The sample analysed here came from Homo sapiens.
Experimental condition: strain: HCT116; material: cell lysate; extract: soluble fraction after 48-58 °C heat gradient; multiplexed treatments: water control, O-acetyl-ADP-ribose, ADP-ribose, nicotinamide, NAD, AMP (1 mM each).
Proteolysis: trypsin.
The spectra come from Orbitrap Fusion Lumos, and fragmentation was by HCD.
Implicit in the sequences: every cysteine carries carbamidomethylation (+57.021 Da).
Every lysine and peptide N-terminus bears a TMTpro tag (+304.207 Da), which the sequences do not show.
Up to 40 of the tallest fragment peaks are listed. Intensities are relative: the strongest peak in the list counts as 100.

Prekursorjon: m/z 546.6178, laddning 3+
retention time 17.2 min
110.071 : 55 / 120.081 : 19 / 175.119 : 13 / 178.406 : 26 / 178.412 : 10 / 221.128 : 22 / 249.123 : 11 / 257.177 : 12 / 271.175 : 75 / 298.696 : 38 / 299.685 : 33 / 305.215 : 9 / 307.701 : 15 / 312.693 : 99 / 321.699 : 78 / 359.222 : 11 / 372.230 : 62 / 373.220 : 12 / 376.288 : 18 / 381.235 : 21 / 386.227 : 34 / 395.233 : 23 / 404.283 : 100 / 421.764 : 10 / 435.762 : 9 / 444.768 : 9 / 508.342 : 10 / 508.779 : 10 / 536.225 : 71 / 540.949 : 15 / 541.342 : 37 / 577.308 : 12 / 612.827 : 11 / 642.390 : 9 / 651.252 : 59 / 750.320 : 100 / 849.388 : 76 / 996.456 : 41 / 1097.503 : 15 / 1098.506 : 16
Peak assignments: 175.119 is y1 | 536.225 is y4 | 651.252 is y5 | 750.320 is y6 | 849.388 is y7 | 996.456 is y8 | 1097.503 is y9 | 404.283 is b1 | 541.342 is b2 | 271.175 is b2^2+ | 642.390 is b3 | 321.699 is b3^2+ | 395.233 is b4^2+ | 444.768 is b5^2+ | 312.693 is b3-H2O^2+ | 386.227 is b4-H2O^2+ | 435.762 is b5-H2O^2+ | 376.288 is a1 | 221.128 is int TF-CO | 249.123 is int TF | 110.071 is immonium H | 120.081 is immonium F | 305.215 is intact tag | 1098.506 is y9 13C
First choice: VHTFVVDCSNR (firm)
PTMs: only the fixed ones; Chemical formula: C64[13C]7H113N19[15N]2O21S; Intensity explained: 76%; Backbone bonds with an ion: 8 of 10; Protein: Estradiol 17-beta-dehydrogenase 11 (HSD17B11, Q8NBQ5); Taxon: Homo sapiens; Observed mass: 1636.832 Da; Stretches of unproven order: C8-N10